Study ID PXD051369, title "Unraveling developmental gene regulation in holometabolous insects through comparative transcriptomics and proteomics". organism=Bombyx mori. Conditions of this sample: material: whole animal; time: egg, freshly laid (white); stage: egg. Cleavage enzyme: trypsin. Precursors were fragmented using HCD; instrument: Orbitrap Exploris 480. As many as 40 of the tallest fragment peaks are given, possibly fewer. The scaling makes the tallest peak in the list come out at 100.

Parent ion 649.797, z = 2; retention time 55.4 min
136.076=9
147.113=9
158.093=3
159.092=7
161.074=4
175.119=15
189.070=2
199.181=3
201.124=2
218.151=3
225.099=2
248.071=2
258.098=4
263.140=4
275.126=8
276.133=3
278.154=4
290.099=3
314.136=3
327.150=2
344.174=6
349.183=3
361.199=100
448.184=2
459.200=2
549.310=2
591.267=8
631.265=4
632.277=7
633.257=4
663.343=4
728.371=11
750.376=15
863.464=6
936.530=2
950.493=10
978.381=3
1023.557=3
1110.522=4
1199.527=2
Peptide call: GMC(+57.02)SLSNSLSSR (confident)
Molecular formula: C49H87N17O20S2 | Calculated monoisotopic mass: 1297.5755 Da | Matched intensity: 23% | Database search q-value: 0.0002 | Protein match: STAS domain-containing protein (A0A8R2AME5) | Location: 521-532 | Neutral mass: 1297.579 Da | Order taken from the database: G1-M2, N7-L9
Marked peaks:
175.119,y1
349.183,y3
663.343,y6
750.376,y7
863.464,y8
950.493,y9
1110.522,y10
189.070,b2
158.093,y1-NH3
161.074,a2
448.184,C(+57.02)SLS internal